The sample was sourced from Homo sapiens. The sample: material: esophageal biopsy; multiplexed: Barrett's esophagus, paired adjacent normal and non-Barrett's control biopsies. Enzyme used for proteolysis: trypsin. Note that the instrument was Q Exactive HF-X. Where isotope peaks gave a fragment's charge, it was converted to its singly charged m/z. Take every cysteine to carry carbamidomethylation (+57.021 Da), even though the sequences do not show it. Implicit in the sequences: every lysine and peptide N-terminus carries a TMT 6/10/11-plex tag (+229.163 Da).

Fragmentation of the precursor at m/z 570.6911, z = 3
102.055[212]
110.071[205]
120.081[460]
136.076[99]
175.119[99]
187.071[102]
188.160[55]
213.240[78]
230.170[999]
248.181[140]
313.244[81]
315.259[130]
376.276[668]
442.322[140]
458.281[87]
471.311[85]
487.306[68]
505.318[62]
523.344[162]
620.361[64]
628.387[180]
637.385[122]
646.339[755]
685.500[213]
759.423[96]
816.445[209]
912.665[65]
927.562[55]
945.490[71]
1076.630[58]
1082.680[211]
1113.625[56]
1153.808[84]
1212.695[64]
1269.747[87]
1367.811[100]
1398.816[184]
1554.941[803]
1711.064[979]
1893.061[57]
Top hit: LVADFMAKK (confidence 0.98)
Share of listed intensity explained: 34%
Cleavages seen: 4 of 8
Residues the ladder does not order: A3-D4, F5-K8
What each peak is:
102.055[212] (?)
110.071[205] (?)
120.081[460] (immonium F)
136.076[99] (?)
175.119[99] (?)
187.071[102] (?)
188.160[55] (?)
213.240[78] (?)
230.170[999] (tag ion)
248.181[140] (?)
313.244[81] (?)
315.259[130] (a1)
376.276[668] (y1)
442.322[140] (b2)
458.281[87] (?)
471.311[85] (?)
487.306[68] (?)
505.318[62] (?)
523.344[162] (?)
620.361[64] (?)
628.387[180] (b4)
637.385[122] (?)
646.339[755] (?)
685.500[213] (?)
759.423[96] (?)
816.445[209] (?)
912.665[65] (?)
927.562[55] (?)
945.490[71] (?)
1076.630[58] (?)
1082.680[211] (y5)
1113.625[56] (?)
1153.808[84] (?)
1212.695[64] (?)
1269.747[87] (?)
1367.811[100] (y8)
1398.816[184] (?)
1554.941[803] (?)
1711.064[979] (?)
1893.061[57] (?)